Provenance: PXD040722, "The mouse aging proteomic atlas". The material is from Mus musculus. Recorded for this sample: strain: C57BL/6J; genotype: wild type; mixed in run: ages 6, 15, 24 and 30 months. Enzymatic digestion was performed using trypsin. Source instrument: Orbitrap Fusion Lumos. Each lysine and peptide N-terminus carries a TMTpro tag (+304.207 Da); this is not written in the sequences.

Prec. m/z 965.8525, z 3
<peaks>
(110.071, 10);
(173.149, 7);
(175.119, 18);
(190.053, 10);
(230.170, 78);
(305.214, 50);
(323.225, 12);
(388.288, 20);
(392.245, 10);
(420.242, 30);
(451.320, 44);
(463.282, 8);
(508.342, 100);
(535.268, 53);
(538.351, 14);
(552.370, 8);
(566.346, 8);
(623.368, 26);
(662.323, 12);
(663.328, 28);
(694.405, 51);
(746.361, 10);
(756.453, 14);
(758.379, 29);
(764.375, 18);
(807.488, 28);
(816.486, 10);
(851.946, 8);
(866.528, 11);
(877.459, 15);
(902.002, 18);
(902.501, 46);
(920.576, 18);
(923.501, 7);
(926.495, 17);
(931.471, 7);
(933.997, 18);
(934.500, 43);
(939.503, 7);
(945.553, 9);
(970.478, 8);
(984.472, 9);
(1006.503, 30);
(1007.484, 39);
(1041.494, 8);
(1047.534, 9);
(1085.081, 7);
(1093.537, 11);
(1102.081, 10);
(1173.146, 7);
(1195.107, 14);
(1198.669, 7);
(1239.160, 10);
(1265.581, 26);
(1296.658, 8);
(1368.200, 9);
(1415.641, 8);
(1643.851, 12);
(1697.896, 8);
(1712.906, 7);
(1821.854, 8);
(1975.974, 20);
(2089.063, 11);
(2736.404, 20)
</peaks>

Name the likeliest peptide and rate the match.
DDQTLESGDKYDIIADGK (99%)

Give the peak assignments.
cleaved tag 305.214 | a1 392.245 | b1 420.242 | y1 451.320 | y2 508.342 | b2 535.268 | y3 623.368 | b3 663.328 | y4 694.405 | b4-18 746.361 | b4 764.375 | y5 807.488 | b5 877.459 | y6 920.576 | b6 1006.503 | b7 1093.537 | y8 1198.669 | b9 1265.581 | b10 1697.896 | b12 1975.974 | b13 2089.063

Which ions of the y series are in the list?
y1, y2, y3, y4, y5, y6 and y8.

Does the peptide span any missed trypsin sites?
Cleavage was missed after K10, for a total of 1.

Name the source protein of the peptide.
Titin (Ttn, A2ASS6), residues 14376 to 14393.

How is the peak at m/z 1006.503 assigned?
Assignment for m/z 1006.503: b6, i.e. the first 6 residues (DDQTLE), charge 1+.